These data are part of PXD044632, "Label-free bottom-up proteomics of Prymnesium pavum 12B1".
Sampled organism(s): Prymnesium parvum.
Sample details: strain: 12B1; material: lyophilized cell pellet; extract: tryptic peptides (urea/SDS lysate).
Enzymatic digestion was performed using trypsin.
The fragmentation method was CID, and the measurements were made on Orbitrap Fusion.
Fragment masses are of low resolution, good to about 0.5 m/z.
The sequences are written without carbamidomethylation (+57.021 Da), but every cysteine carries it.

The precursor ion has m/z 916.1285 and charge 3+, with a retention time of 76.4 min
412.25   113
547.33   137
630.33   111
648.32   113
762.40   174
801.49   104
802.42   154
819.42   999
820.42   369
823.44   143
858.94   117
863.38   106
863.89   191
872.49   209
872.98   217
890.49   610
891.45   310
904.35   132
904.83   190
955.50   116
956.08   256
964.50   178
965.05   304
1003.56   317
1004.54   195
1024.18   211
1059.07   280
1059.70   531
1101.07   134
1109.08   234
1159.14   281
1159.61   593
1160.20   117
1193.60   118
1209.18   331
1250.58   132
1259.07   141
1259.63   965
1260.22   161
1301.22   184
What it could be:
  TQTVTVADVDGNSKLDVIAGNTGQTNK, 0.90
Mods: none
Elemental formula: C113H192N34O45
Matched intensity: 57%
Cleavages seen: 10 of 26
Protein's organism: Prymnesium parvum
Neutral mass: 2745.364 Da
Peaks accounted for: 547.33 y5+, 648.32 y6+, 762.40 y7+, 819.42 y8+, 890.49 y9+, 1003.56 y10+, 858.94 y17++, 1059.07 y21++, 1159.14 y23++, 1259.63 y25++, 630.33 b6+, 964.50 b19++, 801.49 y8-H2O+, 802.42 y8-NH3+, 412.25 b4-H2O+, 955.50 b19-H2O++, 872.49 b17++ or y9-H2O+, 820.42 y8+ isotope, 891.45 y9+ isotope, 1004.54 y10+ isotope